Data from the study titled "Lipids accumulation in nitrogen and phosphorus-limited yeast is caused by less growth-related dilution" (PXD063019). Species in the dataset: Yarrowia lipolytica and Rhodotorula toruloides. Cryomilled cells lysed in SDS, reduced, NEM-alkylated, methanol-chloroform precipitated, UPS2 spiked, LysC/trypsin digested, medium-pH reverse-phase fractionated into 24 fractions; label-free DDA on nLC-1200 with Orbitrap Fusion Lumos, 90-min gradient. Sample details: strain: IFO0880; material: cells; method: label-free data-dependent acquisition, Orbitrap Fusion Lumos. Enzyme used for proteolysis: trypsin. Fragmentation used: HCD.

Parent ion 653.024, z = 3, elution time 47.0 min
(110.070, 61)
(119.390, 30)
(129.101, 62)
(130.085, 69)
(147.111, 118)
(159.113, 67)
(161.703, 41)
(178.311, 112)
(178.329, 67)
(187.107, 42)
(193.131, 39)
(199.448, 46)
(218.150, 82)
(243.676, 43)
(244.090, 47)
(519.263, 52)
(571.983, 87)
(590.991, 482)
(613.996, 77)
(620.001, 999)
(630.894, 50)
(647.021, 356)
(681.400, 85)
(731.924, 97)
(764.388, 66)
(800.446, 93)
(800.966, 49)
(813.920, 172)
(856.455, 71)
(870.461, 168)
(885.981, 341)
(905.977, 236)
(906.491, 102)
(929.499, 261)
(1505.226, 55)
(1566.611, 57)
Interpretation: VSGGGHTSQLYALRQAIAK - 90%
Share of listed intensity explained: 79%
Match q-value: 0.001
Order taken from the database: S8-A16
What each peak is: {"110.07": "immonium H", "129.10": "y1-H2O", "130.09": "y1-NH3", "147.11": "y1", "159.11": "a2", "187.11": "b2", "218.15": "y2", "571.98": "y16+++", "590.99": "y17+++", "620.00": "y18+++", "647.02": "p-H2O+++", "681.40": "y12++", "731.92": "y13++", "800.45": "y14++", "813.92": "b16++", "870.46": "b17++", "885.98": "y17++", "905.98": "b18++", "929.50": "y18++"}